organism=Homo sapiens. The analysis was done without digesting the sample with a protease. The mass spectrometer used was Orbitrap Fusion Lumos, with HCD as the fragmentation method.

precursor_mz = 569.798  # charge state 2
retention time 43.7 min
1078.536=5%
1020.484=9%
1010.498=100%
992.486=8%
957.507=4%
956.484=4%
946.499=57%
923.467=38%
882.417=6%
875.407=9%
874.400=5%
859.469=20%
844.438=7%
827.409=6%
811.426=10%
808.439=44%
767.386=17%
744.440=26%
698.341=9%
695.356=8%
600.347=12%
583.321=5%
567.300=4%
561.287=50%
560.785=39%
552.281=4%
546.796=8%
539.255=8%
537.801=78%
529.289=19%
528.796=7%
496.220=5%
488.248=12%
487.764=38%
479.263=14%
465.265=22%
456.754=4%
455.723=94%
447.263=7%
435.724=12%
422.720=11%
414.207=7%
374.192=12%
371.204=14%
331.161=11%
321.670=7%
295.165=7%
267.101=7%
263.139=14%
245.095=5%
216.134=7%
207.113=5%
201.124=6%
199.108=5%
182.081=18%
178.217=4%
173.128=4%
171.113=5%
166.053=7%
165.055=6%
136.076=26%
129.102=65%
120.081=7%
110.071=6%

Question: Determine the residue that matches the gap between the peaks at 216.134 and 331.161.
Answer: The spacing comes out at 115.027. That corresponds to aspartate (D), residue mass 115.027.

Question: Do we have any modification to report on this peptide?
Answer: Yes. On the peptide: oxidation on M7.

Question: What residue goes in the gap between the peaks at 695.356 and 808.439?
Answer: The step is 113.083; leucine or isoleucine (L/I) has residue mass 113.084 and matches it.

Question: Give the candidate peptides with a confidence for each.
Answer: KSDLRPM(ox)LY
Reliability: almost certain, 99%

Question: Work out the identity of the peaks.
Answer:
mz,ion
136.076,imm. Y
182.081,y1
199.108,b2-NH3
216.134,b2
295.165,y2
331.161,b3
414.207,b7-NH3++
422.720,b7++
479.263,b8++
537.801,p-CH4SO++
539.255,y4
561.287,p-NH3++
583.321,b5-NH3
600.347,b5
695.356,y5
744.440,y6-CH4SO
808.439,y6
827.409,b7-NH3
844.438,b7
859.469,y7-CH4SO
923.467,y7
946.499,y8-CH4SO
992.486,y8-H2O
1010.498,y8